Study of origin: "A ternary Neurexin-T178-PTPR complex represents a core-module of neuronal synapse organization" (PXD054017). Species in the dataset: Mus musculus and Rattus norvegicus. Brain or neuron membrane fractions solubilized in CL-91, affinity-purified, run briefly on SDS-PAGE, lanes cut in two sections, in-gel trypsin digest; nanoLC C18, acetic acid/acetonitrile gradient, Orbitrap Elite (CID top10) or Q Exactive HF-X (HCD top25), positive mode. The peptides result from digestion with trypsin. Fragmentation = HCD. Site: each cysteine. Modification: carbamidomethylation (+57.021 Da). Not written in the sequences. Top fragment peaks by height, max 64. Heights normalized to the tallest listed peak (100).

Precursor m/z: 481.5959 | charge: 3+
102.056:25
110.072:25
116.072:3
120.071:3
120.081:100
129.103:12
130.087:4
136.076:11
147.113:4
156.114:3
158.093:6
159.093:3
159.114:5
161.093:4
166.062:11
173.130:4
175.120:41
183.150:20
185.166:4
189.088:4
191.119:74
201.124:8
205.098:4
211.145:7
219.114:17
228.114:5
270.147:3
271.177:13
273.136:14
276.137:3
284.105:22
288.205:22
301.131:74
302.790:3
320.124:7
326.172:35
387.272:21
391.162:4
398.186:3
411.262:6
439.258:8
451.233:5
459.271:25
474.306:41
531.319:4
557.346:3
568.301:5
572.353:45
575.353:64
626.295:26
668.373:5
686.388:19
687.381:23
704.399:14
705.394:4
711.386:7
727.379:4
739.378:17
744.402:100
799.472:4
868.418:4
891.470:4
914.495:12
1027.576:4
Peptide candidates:
- YHPIDIETSVIR 0.99
Mods: none
Mass error: +6.5 ppm
Explained intensity: 51%
Bond coverage: 9 of 11
Order not fixed by the main ion series: Y1-H2, I4-D5
Ion assignments: b2 at 301.131, y5 at 575.353, y4 at 474.306, y1 at 175.120, int(PID) at 326.172, b5 at 626.295, Imm-H at 110.072, Imm-E at 102.056, y2 at 288.205, y3 at 387.272, int(PI-28) at 183.150, y6-18 at 686.388, b6 at 739.378, y6 at 704.399, a2 at 273.136, y2-17 at 271.177, y8-18 at 914.495, Imm-Y at 136.076, int(PIDI) at 439.258, int(PI) at 211.145, a6 at 711.386, y1-17 at 158.093, int(PIDIE) at 568.301, int(TS-28) at 161.093, y9-18 at 1027.576, b7 at 868.418, y7-18 at 799.472, int(TS) at 189.088, b3 at 398.186, y5-18 at 557.346
Probable second peptide in the scan: AFGDLGNLR, charge 2, m/z 481.76; its peaks: b2 at 219.114, b3 at 276.137, b4 at 391.162, y4 at 459.271, y5 at 572.353, y6 at 687.381, y7 at 744.402, y8 at 891.470